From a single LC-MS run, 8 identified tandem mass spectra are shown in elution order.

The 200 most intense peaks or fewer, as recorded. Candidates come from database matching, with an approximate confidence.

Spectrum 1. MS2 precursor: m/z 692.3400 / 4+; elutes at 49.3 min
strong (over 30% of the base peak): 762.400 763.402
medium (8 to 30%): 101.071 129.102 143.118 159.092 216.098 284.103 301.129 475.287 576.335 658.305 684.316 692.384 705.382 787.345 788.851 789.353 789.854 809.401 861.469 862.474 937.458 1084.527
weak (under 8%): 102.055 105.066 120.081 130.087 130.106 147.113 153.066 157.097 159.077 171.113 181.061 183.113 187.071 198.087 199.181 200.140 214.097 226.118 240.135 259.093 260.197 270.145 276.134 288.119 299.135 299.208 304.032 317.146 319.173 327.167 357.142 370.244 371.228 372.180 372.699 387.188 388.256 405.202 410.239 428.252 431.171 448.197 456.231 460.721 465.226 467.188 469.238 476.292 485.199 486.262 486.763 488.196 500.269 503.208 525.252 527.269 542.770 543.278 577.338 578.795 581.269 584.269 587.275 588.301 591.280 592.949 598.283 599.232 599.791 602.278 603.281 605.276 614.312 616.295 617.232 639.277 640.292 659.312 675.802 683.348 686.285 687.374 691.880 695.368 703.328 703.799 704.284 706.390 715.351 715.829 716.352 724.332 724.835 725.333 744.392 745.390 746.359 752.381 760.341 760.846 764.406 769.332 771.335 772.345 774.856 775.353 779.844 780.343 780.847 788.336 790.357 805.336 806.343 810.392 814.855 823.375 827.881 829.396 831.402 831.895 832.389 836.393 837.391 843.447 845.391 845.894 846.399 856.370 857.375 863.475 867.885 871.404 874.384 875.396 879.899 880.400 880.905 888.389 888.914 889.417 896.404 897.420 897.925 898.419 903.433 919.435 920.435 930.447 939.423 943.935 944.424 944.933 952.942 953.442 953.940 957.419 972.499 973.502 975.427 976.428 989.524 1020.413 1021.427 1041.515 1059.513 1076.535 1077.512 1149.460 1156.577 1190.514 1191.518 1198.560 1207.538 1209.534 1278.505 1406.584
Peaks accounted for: {"101.071": "immonium Q", "102.055": "immonium E", "129.102": "y1-H2O", "130.087": "y1-NH3", "130.106": "y1-H2O+i", "143.118": "a2", "147.113": "y1", "157.097": "internal-VG", "159.077": "internal-GE-CO", "171.113": "b2", "187.071": "internal-GE", "198.087": "internal-TN-H2O", "216.098": "internal-TN", "259.093": "internal-EE", "260.197": "y2", "288.119": "internal-GET", "299.135": "internal-TTN-H2O", "299.208": "b3", "317.146": "internal-TTN", "370.244": "y3-H2O", "371.228": "y3-NH3", "372.180": "internal-EEI", "372.699": "y7-H2O²⁺", "387.188": "internal-KEE", "388.256": "y3", "410.239": "b4-H2O", "428.252": "b4", "475.287": "y4", "476.292": "y4+i", "486.262": "y9-H2O²⁺", "486.763": "y9-H2O²⁺+i", "488.196": "internal-KEDD", "500.269": "internal-KEEI", "543.278": "b5", "576.335": "y5", "577.338": "y5+i", "592.949": "b16³⁺", "640.292": "b6-H2O", "658.305": "b6", "659.312": "b6+i", "687.374": "y6-H2O", "705.382": "y6", "706.390": "y6+i", "724.332": "b13²⁺", "724.835": "b13²⁺+i", "725.333": "b13²⁺+2i", "744.392": "y7-H2O", "745.390": "y7-H2O+i", "762.400": "y7", "763.402": "y7+i", "764.406": "y7+2i", "769.332": "b7-H2O", "779.844": "b14-H2O²⁺", "780.343": "b14-NH3²⁺", "780.847": "b14-NH3²⁺+i", "787.345": "b7", "788.851": "b14²⁺", "789.353": "b14²⁺+i", "789.854": "b14²⁺+2i", "790.357": "b14²⁺+3i", "836.393": "b15-H2O²⁺", "845.391": "b15²⁺", "845.894": "b15²⁺+i", "846.399": "b15²⁺+2i", "856.370": "b8-H2O", "857.375": "b8-H2O+i", "861.469": "y8", "862.474": "y8+i", "863.475": "y8+2i", "874.384": "b8", "879.899": "b16-H2O²⁺", "880.400": "b16-H2O²⁺+i", "880.905": "b16-H2O²⁺+2i", "888.914": "b16²⁺", "889.417": "b16²⁺+i", "943.935": "b17-H2O²⁺", "944.424": "b17-NH3²⁺", "944.933": "b17-NH3²⁺+i", "952.942": "b17²⁺", "953.442": "b17²⁺+i", "953.940": "b17²⁺+2i", "957.419": "b9-H2O", "972.499": "y9-NH3", "973.502": "y9-NH3+i", "975.427": "b9", "976.428": "b9+i", "989.524": "y9", "1190.514": "b11", "1191.518": "b11+i"}
First choice: AVKEDDESTTNKEEISQVGETSQIK picked at isotope +1
ID confidence: almost certain
Backbone bonds with an ion: 21 of 24 | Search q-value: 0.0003 | Residues the ladder does not order: A1-V2, T10-N11, K12-E13

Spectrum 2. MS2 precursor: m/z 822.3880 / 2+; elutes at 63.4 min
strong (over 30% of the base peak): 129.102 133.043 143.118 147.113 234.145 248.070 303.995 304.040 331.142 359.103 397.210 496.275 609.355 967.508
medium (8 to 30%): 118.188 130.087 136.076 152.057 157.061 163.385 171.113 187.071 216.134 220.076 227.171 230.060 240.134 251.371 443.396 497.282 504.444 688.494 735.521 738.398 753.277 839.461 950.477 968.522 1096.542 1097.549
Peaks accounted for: {"129.102": "y1-H2O", "130.087": "y1-NH3", "133.043": "immonium C(cam)", "136.076": "immonium Y", "143.118": "a2", "147.113": "y1", "171.113": "b2", "216.134": "y2-H2O", "220.076": "internal-C[Carbamidomethyl]S-CO", "230.060": "internal-C[Carbamidomethyl]S-H2O", "234.145": "y2", "248.070": "internal-C[Carbamidomethyl]S", "331.142": "b3", "397.210": "y3", "496.275": "y4", "497.282": "y4+i", "609.355": "y5", "738.398": "y6", "839.461": "y7", "950.477": "y8-NH3", "967.508": "y8", "1096.542": "y9", "1097.549": "y9+i"}
First choice: GIC[Carbamidomethyl]SEEQTEIVYSK picked at isotope +1
ID confidence: almost certain
Backbone bonds with an ion: 11 of 13 | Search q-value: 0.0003 | Residues the ladder does not order: G1-I2, S4-E5

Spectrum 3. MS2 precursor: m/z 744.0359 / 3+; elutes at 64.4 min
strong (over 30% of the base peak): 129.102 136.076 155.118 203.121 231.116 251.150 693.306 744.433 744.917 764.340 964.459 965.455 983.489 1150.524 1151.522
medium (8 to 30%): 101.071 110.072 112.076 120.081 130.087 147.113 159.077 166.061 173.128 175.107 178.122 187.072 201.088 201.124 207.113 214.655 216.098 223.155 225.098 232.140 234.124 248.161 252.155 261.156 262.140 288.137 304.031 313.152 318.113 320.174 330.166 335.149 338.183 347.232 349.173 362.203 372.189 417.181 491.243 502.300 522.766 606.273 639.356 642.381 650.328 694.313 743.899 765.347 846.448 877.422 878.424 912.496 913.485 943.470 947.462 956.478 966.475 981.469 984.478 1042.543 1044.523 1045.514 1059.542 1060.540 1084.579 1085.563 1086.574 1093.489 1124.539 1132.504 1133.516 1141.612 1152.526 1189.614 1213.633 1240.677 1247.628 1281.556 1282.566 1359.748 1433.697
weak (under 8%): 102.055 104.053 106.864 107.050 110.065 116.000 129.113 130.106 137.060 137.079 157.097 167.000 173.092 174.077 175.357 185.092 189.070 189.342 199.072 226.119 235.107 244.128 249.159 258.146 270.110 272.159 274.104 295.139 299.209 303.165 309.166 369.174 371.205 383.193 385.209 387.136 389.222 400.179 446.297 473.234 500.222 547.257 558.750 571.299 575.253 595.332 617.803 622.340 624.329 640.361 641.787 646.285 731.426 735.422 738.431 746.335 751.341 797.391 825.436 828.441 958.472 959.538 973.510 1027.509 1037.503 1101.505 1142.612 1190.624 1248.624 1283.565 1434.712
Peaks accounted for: {"101.071": "immonium Q", "110.072": "immonium H", "120.081": "immonium F", "129.102": "y1-H2O", "130.087": "y1-NH3", "130.106": "y1-H2O+i", "136.076": "immonium Y", "137.079": "immonium Y+i", "147.113": "y1", "223.155": "a2", "244.128": "y2-NH3", "251.150": "b2", "252.155": "b2+i", "261.156": "y2", "295.139": "internal-PSQ-H2O", "313.152": "internal-PSQ", "320.174": "b3-H2O", "338.183": "b3", "371.205": "y3-H2O", "372.189": "y3-NH3", "389.222": "y3", "502.300": "y4", "622.340": "y5-NH3", "624.329": "y11²⁺", "639.356": "y5", "640.361": "y5+i", "646.285": "internal-PSQFN[Deamidated]A", "650.328": "b6", "738.431": "y6", "797.391": "b7", "912.496": "y8", "981.469": "y18-H2O²⁺", "1084.579": "y10", "1247.628": "y11", "1248.624": "y11+i", "1433.697": "y13", "1434.712": "y13+i"}
First choice: LHSPSQFN[Deamidated]AYTASSVHLQNK
ID confidence: highly likely
Error: +2.0 ppm | Backbone bonds with an ion: 13 of 19 | Residues the ladder does not order: L1-H2, P4-Q6, N8-A9, T11-A12

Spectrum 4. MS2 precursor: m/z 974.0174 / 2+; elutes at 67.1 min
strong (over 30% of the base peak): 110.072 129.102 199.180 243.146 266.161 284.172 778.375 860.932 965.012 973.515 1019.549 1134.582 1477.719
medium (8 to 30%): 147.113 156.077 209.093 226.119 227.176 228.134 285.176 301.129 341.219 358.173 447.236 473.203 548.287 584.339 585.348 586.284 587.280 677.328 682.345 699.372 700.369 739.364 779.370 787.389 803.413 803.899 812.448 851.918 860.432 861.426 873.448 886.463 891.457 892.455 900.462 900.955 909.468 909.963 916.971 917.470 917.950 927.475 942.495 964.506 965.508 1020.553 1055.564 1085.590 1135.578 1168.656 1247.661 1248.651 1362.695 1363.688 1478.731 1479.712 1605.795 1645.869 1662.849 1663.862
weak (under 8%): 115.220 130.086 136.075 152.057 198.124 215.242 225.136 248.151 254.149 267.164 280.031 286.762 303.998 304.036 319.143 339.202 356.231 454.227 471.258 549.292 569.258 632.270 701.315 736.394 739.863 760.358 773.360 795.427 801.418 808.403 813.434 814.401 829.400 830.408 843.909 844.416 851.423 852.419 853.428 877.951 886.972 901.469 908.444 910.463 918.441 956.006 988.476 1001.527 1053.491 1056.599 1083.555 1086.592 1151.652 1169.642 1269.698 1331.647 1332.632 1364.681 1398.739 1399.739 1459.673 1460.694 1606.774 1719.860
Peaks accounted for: {"110.072": "immonium H", "129.102": "y1-H2O", "130.086": "y1-NH3", "136.075": "immonium Y", "147.113": "y1", "199.180": "a2", "227.176": "b2", "228.134": "internal-LN", "243.146": "internal-NK", "266.161": "y2-H2O", "267.164": "y2-H2O+i", "284.172": "y2", "285.176": "y2+i", "301.129": "internal-YH", "341.219": "b3", "356.231": "internal-LNK", "358.173": "internal-NKD", "447.236": "y3", "471.258": "internal-LNKD", "473.203": "internal-NKDD", "548.287": "y4", "549.292": "y4+i", "584.339": "b5", "585.348": "b5+i", "677.328": "y5", "682.345": "b6-NH3", "699.372": "b6", "700.369": "b6+i", "739.364": "y12²⁺", "739.863": "y12²⁺+i", "760.358": "y6-H2O", "778.375": "y6", "795.427": "b7-NH3", "803.413": "y13²⁺", "812.448": "b7", "851.423": "y14-H2O²⁺", "851.918": "y14-NH3²⁺", "852.419": "y14-NH3²⁺+i", "860.432": "y14²⁺", "860.932": "y14²⁺+i", "861.426": "y14²⁺+2i", "873.448": "y7-H2O", "891.457": "y7", "892.455": "y7+i", "900.462": "b15²⁺", "908.444": "y15-NH3²⁺", "909.468": "b8-H2O", "916.971": "y15²⁺", "917.470": "y15²⁺+i", "927.475": "b8", "964.506": "precursor-H2O²⁺", "965.012": "precursor-NH3²⁺", "965.508": "precursor-NH3²⁺+i", "973.515": "precursor²⁺", "1001.527": "y8-H2O", "1019.549": "y8", "1020.553": "y8+i", "1055.564": "b9", "1134.582": "y9", "1135.578": "y9+i", "1168.656": "b10", "1247.661": "y10", "1269.698": "b11", "1362.695": "y11", "1363.688": "y11+i", "1364.681": "y11+2i", "1398.739": "b12", "1399.739": "b12+i", "1477.719": "y12", "1478.731": "y12+i", "1605.795": "y13", "1662.849": "b14", "1663.862": "b14+i", "1719.860": "y14"}
First choice: ILNKDDIDKITETYHK picked at isotope +1
ID confidence: almost certain
Backbone bonds with an ion: 15 of 15 | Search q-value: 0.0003 | Residues the ladder does not order: none

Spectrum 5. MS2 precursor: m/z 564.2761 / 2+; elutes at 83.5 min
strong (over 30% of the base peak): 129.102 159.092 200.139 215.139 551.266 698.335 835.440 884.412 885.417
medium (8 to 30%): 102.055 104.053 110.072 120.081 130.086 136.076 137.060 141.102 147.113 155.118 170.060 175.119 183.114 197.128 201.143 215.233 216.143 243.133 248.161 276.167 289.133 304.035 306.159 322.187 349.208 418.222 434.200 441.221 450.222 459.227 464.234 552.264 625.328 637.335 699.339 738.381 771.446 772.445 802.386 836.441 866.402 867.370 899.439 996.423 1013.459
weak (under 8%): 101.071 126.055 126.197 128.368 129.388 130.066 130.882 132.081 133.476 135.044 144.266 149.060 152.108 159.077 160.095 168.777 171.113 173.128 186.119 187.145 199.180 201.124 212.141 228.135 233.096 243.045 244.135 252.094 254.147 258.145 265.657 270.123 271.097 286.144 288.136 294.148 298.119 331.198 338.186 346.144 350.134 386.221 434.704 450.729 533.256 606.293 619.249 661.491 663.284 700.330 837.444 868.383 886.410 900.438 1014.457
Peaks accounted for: {"102.055": "immonium E", "120.081": "immonium F", "129.102": "y1-H2O", "130.086": "y1-NH3", "147.113": "y1", "159.092": "immonium W", "160.095": "immonium W+i", "215.139": "a2", "216.143": "a2+i", "243.133": "b2", "244.135": "b2+i", "248.161": "y2", "331.198": "y3-H2O", "349.208": "y3", "350.134": "internal-FSD", "434.200": "y7-NH3²⁺", "434.704": "y7-NH3²⁺+i", "464.234": "y4", "533.256": "y5-H2O", "551.266": "y5", "698.335": "y6", "699.339": "y6+i", "866.402": "y7-H2O", "884.412": "y7", "885.417": "y7+i", "996.423": "y8-NH3", "1013.459": "y8", "1014.457": "y8+i"}
First choice: LEWFSDTTK picked at isotope +1
ID confidence: almost certain
Backbone bonds with an ion: 8 of 8 | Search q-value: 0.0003 | Residues the ladder does not order: none

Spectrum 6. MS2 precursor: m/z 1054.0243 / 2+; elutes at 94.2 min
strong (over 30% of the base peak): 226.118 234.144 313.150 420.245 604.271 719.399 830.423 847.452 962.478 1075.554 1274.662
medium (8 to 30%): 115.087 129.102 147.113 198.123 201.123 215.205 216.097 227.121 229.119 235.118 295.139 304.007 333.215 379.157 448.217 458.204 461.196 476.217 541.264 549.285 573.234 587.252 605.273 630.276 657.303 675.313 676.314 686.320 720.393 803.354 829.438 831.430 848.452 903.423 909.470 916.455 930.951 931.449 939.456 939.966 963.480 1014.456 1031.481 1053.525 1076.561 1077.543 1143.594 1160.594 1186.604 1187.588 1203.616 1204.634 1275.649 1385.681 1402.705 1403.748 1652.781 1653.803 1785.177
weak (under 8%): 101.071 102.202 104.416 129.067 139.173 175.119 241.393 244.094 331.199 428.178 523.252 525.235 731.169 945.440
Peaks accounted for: {"101.071": "immonium Q", "129.102": "y1-H2O", "147.113": "y1", "198.123": "internal-PQ-CO", "201.123": "a2", "216.097": "internal-QS", "226.118": "internal-PQ", "227.121": "internal-PQ+i", "229.119": "b2", "234.144": "y2", "244.094": "internal-N[Deamidated]Q", "295.139": "internal-PQS-H2O", "313.150": "internal-PQS", "333.215": "y3", "420.245": "y4", "476.217": "internal-PQSY", "523.252": "b5-H2O", "541.264": "b5", "549.285": "y5", "604.271": "internal-PQSYQ", "605.273": "internal-PQSYQ+i", "675.313": "internal-PQSYQA", "676.314": "internal-PQSYQA+i", "686.320": "b6-H2O", "719.399": "y7", "829.438": "y8-H2O", "830.423": "y8-NH3", "831.430": "y8-NH3+i", "847.452": "y8", "848.452": "y8+i", "903.423": "b8", "930.951": "y17-NH3²⁺", "931.449": "y17-NH3²⁺+i", "939.456": "y17²⁺", "939.966": "y17²⁺+i", "945.440": "y9-NH3", "962.478": "y9", "963.480": "y9+i", "1014.456": "b9-NH3", "1031.481": "b9", "1053.525": "precursor²⁺", "1075.554": "y10", "1076.561": "y10+i", "1186.604": "y11-NH3", "1203.616": "y11", "1274.662": "y12", "1385.681": "y13-NH3", "1402.705": "y13", "1652.781": "y15"}
First choice: DLPQSYQAQLN[Deamidated]QGLESVSK picked at isotope +1
ID confidence: highly likely
Backbone bonds with an ion: 15 of 18 | Residues the ladder does not order: D1-L2, P3-Q4, G13-L14

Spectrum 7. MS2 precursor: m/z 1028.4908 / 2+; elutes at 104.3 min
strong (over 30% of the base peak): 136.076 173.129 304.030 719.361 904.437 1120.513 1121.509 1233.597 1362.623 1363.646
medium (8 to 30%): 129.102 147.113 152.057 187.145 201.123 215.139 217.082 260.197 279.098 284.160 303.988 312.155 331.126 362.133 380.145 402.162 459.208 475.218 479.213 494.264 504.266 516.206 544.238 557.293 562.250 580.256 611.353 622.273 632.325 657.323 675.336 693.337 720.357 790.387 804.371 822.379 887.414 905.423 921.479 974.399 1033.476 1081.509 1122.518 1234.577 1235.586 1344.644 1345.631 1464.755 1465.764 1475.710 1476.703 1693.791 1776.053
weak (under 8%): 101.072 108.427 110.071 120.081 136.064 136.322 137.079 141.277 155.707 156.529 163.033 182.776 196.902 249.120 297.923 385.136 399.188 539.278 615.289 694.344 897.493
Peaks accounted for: {"101.072": "immonium Q", "129.102": "y1-H2O", "136.076": "immonium Y", "137.079": "immonium Y+i", "147.113": "y1", "173.129": "a2", "187.145": "internal-TL-CO", "201.123": "b2", "215.139": "internal-TL", "217.082": "internal-DT", "260.197": "y2", "279.098": "internal-YD", "331.126": "internal-SEN", "362.133": "internal-YDT-H2O", "380.145": "internal-YDT", "402.162": "internal-SENA", "459.208": "internal-DTLE", "479.213": "b4", "504.266": "y4", "562.250": "b5-H2O", "580.256": "b5", "615.289": "y5-NH3", "632.325": "y5", "675.336": "b6-H2O", "693.337": "b6", "694.344": "b6+i", "719.361": "y6", "790.387": "y7", "804.371": "b7-H2O", "822.379": "b7", "887.414": "y8-NH3", "904.437": "y8", "1033.476": "y9", "1120.513": "y10", "1121.509": "y10+i", "1122.518": "y10+2i", "1233.597": "y11", "1344.644": "y12-H2O", "1345.631": "y12-NH3", "1362.623": "y12", "1475.710": "y13", "1476.703": "y13+i"}
First choice: SLYDTLEISENASQDEIK picked at isotope +1
ID confidence: almost certain
Backbone bonds with an ion: 14 of 17 | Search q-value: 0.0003 | Residues the ladder does not order: S1-L2, Y3-D4, D15-E16

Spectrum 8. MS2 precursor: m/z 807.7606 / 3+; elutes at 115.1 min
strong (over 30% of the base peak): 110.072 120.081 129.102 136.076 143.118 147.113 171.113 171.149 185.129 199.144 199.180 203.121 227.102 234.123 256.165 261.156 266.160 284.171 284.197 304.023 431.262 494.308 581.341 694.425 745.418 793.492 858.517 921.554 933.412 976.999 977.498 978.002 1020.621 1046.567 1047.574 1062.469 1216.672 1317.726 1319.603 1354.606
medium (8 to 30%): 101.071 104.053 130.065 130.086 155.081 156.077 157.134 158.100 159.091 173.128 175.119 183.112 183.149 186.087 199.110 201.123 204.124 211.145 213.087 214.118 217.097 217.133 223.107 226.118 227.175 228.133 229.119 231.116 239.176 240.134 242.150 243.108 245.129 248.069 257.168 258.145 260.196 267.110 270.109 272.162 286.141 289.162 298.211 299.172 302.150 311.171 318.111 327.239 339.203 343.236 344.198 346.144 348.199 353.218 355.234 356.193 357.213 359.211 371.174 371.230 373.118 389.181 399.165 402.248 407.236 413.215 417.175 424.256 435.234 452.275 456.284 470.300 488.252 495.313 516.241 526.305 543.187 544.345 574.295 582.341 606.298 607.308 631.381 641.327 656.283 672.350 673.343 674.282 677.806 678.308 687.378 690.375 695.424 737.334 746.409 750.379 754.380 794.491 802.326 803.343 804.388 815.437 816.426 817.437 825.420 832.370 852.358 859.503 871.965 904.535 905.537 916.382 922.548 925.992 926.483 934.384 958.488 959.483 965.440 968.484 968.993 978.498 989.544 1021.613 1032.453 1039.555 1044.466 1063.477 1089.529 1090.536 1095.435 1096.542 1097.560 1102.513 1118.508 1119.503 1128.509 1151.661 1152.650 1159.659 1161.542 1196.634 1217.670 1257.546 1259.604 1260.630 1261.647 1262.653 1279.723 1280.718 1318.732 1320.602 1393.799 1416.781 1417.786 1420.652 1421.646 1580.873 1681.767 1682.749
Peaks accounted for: {"101.071": "immonium Q", "104.053": "immonium M", "110.072": "immonium H", "129.102": "y1-H2O", "130.086": "y1-NH3", "143.118": "a2", "147.113": "y1", "171.113": "b2", "266.160": "y2-H2O", "284.171": "y2", "284.197": "b3", "298.211": "internal-IIA", "299.172": "internal-IAN", "327.239": "a4", "339.203": "y6-NH3²⁺", "355.234": "b4", "373.118": "internal-PN[Deamidated]C[Carbamidomethyl]", "435.234": "internal-SPLH", "452.275": "y8-H2O²⁺", "494.308": "y4", "495.313": "y4+i", "581.341": "y5", "582.341": "y5+i", "674.282": "internal-PN[Deamidated]C[Carbamidomethyl]STI", "694.425": "y6", "695.424": "y6+i", "793.492": "y7", "794.491": "y7+i", "904.535": "y8-NH3", "905.537": "y8-NH3+i", "921.554": "y8", "968.484": "y17-NH3²⁺", "968.993": "y17-NH3²⁺+i", "976.999": "y17²⁺", "977.498": "y17²⁺+i", "978.002": "y17²⁺+2i", "978.498": "y17²⁺+3i", "1020.621": "y9", "1151.661": "y10", "1279.723": "y11", "1280.718": "y11+i", "1580.873": "y14"}
First choice: GIIANPN[Deamidated]C[Carbamidomethyl]STIQMVQVLSPLHK
ID confidence: highly likely
Error: +1.8 ppm | Backbone bonds with an ion: 15 of 21 | Residues the ladder does not order: G1-I2, P6-C8, S9-I11, P19-L20

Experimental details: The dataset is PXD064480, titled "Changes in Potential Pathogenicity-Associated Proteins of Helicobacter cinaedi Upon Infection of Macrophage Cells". Sampled organism(s): Helicobacter cinaedi CCUG 18818 = ATCC BAA-847. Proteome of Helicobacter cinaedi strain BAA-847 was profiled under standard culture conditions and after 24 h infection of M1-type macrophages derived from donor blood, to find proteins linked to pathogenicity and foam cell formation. Conditions of this sample: strain: ATCC BAA-847. The proteins had been digested by trypsin. Spectrometer: Q Exactive HF.